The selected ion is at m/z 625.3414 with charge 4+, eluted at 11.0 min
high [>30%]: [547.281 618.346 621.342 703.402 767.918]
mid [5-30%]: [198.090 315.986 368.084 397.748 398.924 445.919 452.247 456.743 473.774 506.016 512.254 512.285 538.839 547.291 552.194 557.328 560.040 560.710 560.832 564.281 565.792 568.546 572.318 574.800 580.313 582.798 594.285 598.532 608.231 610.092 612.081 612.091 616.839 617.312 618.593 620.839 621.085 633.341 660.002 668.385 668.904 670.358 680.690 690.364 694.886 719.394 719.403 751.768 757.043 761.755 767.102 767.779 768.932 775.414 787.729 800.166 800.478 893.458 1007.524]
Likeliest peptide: SQKKKNSYEAVDQAKYSRLVR - 90%
Elemental formula: C108H180N34O34
Calculated mass: 2497.3401 Da
Precursor mass error: -1.4 ppm
Share of listed intensity explained: 32%
Backbone bonds with an ion: 7 of 20
Protein's organism: Mus musculus
Order not fixed by the main ion series: S1-Q2, K3-Y8, Q13-V20
Interpreted peaks: 703.40: y12²⁺, 618.35: y10²⁺, 547.28: b9²⁺, 767.92: y13²⁺, 582.80: b10²⁺, 761.76: y19³⁺, 560.83: y9²⁺, 512.29: y13³⁺, 620.84: prec-H2O⁴⁺, 198.09: b2-H2O, 694.89: y12-NH3²⁺, 775.41: b20³⁺, 621.09: prec-NH3⁴⁺

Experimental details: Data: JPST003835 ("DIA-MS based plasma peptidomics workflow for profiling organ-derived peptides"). Source organism: Mus musculus. Conditions of this sample: material: liver; extract: endogenous peptide extract. Digestion enzyme: none used. Mass spectrometer used: timsTOF HT.